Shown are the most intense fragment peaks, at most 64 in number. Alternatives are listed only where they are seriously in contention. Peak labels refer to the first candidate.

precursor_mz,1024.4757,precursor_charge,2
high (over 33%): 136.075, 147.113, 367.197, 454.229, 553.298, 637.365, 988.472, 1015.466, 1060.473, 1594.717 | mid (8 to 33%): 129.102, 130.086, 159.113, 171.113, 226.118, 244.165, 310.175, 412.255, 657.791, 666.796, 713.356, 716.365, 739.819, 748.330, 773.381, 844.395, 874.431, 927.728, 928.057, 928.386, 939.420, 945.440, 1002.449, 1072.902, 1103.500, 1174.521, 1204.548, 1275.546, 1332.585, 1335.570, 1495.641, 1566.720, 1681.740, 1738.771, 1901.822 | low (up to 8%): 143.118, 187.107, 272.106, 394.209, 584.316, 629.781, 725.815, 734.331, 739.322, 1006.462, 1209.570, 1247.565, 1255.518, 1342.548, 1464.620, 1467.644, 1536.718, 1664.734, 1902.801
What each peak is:
y1 +K	147.113
y2 +Y	310.175
y3 +G	367.197
y4 +S	454.229
y5 +V	553.298
y6 +Y	716.365
y7 +G	773.381
y8 +T	874.431
y9 +N	988.472
y10 +D	1103.500
y11 +T	1204.548
y13 +EM	1464.620
y17^2	939.420
b2 +GI	171.113
b6	584.316
b7 +E	713.356
b8 +M	844.395
b9 +T	945.440
b10 +D	1060.473
b11 +N	1174.521
b13 +TG	1332.585
b13^2	666.796
b14 +Y	1495.641
b14^2	748.330
b15 +V	1594.717
b16 +S	1681.740
b17 +G	1738.771
b18 +Y	1901.822
y1-H2O	129.102
y1-NH3	130.086
b13-H2O^2	657.791
b14-H2O^2	739.322
b14-NH3^2	739.819
b16-NH3	1664.734
a2	143.118
a14	1467.644
a15	1566.720
precursor-H2O^2	1015.466
VS-CO internal	159.113
VS internal	187.107
Y immonium	136.075
Sequence: GIAGREEMTDNTGYVSGYK (99%)
Molecular formula: C86H134N24O32S; Share of listed intensity explained: 76%; Cleavages seen: 14 of 18; From protein: Tubulin polymerization-promoting protein family member 2 (TPPP2, P59282); Residues: 142-160; Neutral mass: 2046.937 Da; Residues the ladder does not order: G1-I2, A3-E6

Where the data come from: The specimen is from Homo sapiens. Experimental condition: material: ejaculated spermatozoa. Protease used: trypsin. Peptide fragmentation: HCD.